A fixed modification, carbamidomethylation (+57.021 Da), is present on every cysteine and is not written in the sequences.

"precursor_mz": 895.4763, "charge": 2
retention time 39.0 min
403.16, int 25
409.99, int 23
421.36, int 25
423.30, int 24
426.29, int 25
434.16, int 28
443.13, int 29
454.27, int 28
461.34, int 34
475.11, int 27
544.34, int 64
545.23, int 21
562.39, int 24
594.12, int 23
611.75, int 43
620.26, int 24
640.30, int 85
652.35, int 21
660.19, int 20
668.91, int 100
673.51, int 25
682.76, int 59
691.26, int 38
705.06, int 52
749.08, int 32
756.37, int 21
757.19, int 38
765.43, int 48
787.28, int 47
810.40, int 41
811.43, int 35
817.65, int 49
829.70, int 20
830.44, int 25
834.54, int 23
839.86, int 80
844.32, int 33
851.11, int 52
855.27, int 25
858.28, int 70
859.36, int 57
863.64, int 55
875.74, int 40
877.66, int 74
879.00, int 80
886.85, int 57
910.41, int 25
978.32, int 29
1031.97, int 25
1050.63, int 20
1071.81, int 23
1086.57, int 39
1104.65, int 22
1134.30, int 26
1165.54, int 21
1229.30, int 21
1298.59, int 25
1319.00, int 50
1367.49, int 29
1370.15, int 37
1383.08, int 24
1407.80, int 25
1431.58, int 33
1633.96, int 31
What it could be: {"GVILAGGPESVHEANSPR": "high"}
Calculated monoisotopic mass: 1788.9119 Da | Matched intensity: 26% | Bond coverage: 9 of 17 | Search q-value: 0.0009 | Observed mass: 1788.938 Da
Fragment assignments: a5 at 426.29, b5 at 454.27, y5 at 544.34, y5 13C at 545.23, y11(2+) at 611.75, y12(2+) at 640.30, y13(2+) at 668.91, y6 at 673.51, y7 at 810.40, y16(2+) at 817.65, p-18(2+) at 886.85, y14 at 1407.80, b15 at 1431.58, y16 at 1633.96

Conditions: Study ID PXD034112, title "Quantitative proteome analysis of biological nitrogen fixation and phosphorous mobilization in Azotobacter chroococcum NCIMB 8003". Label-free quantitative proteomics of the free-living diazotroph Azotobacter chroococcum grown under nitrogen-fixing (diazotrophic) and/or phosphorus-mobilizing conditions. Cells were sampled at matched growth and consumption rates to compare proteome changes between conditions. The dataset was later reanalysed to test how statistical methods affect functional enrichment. Cleaved with trypsin. The spectra come from Orbitrap Fusion, and fragmentation was by CID. Fragments were measured at unit resolution, so match them within 0.5 m/z.